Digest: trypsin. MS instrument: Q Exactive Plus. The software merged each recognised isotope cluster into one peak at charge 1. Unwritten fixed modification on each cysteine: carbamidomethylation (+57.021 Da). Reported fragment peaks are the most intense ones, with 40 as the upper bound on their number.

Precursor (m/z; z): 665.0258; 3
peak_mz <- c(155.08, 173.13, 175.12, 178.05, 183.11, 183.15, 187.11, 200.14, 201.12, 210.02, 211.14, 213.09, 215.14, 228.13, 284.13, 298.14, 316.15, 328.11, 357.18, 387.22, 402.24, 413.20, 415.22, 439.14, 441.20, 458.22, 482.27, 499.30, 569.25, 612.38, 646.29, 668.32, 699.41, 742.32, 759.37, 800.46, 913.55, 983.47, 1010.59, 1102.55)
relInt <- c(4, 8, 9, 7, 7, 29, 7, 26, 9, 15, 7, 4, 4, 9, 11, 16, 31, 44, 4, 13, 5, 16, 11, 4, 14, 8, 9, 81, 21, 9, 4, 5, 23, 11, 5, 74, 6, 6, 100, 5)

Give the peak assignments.
175.12 is y1+ | 402.24 is y4+ | 499.30 is y5+ | 612.38 is y6+ | 699.41 is y7+ | 800.46 is y8+ | 913.55 is y9+ | 1010.59 is y10+ | 201.12 is b2+ | 316.15 is b3+ | 415.22 is b4+ | 742.32 is b7+ | 983.47 is b9+ | 482.27 is y5-NH3+ | 183.11 is b2-H2O+ | 298.14 is b3-H2O+ | 173.13 is a2+ | 387.22 is a4+ | 155.08 is internal-PG | 183.15 is internal-PI-CO | 211.14 is internal-PI | 213.09 is internal-PD | 215.14 is internal-IT | 228.13 is internal-GVA | 328.11 is internal-PDD | 357.18 is internal-DIQ | 413.20 is internal-TDVP | 441.20 is internal-PDDI | 569.25 is internal-PDDIQ

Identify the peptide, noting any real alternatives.
  VTDVPDDIQPITSLPGVAR - 99%

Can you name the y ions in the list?
y1, y4, y5, y6, y7, y8, y9 and y10.

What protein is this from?
Delta-aminolevulinic acid dehydratase (ALAD, P13716), residues 37 to 55.

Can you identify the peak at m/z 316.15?
The ion at m/z 316.15 is b3+, corresponding to the first 3 residues (VTD), charge 1+.